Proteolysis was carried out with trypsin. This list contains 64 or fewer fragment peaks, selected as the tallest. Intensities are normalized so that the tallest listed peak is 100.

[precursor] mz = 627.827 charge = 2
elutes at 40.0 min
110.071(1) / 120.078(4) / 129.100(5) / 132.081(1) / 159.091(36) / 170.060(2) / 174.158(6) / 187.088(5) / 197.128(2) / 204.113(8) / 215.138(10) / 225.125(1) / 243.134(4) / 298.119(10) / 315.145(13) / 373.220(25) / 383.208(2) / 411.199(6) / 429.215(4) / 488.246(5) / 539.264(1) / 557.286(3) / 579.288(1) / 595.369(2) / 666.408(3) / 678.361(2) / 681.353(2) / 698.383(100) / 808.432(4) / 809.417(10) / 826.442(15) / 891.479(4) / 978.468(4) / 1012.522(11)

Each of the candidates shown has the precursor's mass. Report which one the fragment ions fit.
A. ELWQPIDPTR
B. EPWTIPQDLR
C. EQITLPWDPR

Answer: A

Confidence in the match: secure
Fragment annotation: immonium W at 159.09, a2 at 215.14, b2-H2O at 225.13, b2 at 243.13, int(WQ) at 315.15, y3 at 373.22, b3-H2O at 411.20, b3 at 429.22, y4 at 488.25, b4-H2O at 539.26, y6-NH3 at 681.35, y6 at 698.38, y7-H2O at 808.43, y7-NH3 at 809.42, y7 at 826.44, y8 at 1012.52